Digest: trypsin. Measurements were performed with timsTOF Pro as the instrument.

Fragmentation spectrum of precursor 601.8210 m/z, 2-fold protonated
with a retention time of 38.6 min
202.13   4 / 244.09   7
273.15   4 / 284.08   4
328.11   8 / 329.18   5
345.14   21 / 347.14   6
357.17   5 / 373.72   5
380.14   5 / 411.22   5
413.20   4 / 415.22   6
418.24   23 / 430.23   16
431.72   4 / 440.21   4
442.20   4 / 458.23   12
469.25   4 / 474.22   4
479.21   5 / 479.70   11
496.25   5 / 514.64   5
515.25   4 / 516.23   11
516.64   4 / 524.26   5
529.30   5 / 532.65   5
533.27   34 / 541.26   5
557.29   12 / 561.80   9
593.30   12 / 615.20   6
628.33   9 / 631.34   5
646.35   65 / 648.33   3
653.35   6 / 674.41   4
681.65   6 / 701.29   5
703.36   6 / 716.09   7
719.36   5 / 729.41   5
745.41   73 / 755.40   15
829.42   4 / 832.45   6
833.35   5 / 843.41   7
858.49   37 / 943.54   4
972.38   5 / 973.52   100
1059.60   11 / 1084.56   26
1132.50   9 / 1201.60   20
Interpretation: TQDLVIDGSVR
ID confidence: 99%
Modified residues: none | Monoisotopic mass: 1201.6303 Da | Backbone bonds with an ion: 6 of 10 | Measured neutral mass: 1201.627 Da
Fragment ions: y9 = 973.52; y7 = 745.41; y6 = 646.35; y8 = 858.49; y5 = 533.27; y10-NH3 = 1084.56; y4 = 418.24; b3 = 345.14; a4 = 430.23; b4 = 458.23; b5 = 557.29; p-NH3^2+ = 593.30; y6-H2O = 628.33; b3-NH3 = 328.11; internal QD = 244.09; b6-NH3 = 653.35; a5 = 529.30; b4-H2O = 440.21; y5-H2O = 515.25